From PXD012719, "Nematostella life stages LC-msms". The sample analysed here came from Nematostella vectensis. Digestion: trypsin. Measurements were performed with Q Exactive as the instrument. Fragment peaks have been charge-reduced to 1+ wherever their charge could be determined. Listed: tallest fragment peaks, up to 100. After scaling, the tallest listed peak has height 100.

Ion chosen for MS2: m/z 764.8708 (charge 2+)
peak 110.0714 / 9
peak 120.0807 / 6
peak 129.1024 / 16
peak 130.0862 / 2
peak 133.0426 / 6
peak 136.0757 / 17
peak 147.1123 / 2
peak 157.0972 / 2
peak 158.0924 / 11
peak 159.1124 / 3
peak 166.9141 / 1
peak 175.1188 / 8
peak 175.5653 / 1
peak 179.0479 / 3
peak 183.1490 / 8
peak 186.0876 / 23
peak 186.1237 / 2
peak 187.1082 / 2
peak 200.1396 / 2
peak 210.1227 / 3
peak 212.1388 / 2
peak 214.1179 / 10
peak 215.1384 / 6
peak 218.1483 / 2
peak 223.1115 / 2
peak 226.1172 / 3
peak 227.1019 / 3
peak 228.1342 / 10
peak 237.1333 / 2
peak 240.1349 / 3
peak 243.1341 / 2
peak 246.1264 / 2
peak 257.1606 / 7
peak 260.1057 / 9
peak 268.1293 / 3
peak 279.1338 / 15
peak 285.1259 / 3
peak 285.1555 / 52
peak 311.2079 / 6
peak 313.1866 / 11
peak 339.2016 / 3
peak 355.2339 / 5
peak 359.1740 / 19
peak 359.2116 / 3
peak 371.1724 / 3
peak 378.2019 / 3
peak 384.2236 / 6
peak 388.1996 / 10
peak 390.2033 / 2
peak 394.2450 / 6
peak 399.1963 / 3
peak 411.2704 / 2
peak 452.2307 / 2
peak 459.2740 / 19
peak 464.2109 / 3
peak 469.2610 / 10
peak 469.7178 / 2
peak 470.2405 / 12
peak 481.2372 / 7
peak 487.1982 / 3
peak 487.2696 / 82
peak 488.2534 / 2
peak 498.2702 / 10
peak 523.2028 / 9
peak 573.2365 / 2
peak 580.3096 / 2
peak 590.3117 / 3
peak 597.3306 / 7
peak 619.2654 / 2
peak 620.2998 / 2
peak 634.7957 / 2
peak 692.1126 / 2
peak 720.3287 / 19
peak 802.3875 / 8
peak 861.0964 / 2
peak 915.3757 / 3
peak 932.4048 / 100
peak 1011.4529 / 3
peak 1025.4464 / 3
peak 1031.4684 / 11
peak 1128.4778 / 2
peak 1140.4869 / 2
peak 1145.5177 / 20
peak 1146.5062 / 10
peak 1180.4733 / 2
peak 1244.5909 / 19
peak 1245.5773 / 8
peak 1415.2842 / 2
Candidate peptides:
- NAVVNVPDTNSNER (firm)
Elemental formula: C61H101N21O25; Explained intensity: 45%; Bond coverage: 7 of 13; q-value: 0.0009; Taxon: Nematostella vectensis
Interpreted peaks: a2 (158.0924); y1 (175.1188); b2 (186.0876); int. VN-CO (186.1237); int. VN (214.1179); a3 (257.1606); b3-NH3 (268.1293); b3 (285.1555); int. VVN (313.1866); b4 (384.2236); b5-NH3 (481.2372); b5 (498.2702); b6-NH3 (580.3096); b6 (597.3306); y6 (720.3287); y8-NH3 (915.3757); y8 (932.4048); y9 (1031.4684); y10-NH3 (1128.4778); y10 (1145.5177); y11 (1244.5909)